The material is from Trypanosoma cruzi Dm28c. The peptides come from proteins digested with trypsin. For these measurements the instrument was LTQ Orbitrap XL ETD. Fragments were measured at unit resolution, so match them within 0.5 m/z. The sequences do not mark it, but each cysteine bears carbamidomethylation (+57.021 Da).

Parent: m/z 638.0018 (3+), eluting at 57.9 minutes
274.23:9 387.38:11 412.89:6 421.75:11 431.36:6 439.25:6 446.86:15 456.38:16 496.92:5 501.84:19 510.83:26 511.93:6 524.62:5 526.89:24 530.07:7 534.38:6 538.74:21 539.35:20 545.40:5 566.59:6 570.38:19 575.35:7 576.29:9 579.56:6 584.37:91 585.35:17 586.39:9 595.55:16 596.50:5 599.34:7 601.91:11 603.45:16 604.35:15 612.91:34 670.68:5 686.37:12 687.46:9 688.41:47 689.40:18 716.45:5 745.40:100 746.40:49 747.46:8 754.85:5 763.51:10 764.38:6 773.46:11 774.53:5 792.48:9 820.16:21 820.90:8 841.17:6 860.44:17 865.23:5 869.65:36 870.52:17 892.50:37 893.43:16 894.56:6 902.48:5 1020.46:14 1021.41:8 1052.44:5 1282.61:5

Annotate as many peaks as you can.
274.23 = y_2+; 534.38 = y_4+; 688.41 = y_6+; 745.40 = y_7+; 892.50 = y_8+; 446.86 = y_8++; 1052.44 = y_9+; 526.89 = y_9++; 570.38 = y_10++; 792.48 = y_14++; 539.35 = b_5+; 686.37 = b_6+; 773.46 = b_7+; 860.44 = b_8+; 1020.46 = b_9+; 510.83 = b_9++; 584.37 = b_10++; 612.91 = b_11++; 763.51 = b_14++; 820.16 = b_15++; 869.65 = b_16++; 421.75 = b_8-H2O++; 501.84 = b_9-H2O++; 387.38 = b_7++ or y_3+; 689.40 = y_6+ isotope; 746.40 = y_7+ isotope; 774.53 = b_7+ isotope; 893.43 = y_8+ isotope; 1021.41 = b_9+ isotope

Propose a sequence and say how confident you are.
TARPIFSSCFGGPFLVR
Confidence: 0.99

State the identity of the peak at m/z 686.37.
m/z 686.37 is due to b_6+, that is, the first 6 residues (TARPIF), charge 1+.

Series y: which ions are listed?
y2, y4, y6, y7, y8, y9, y10 and y14.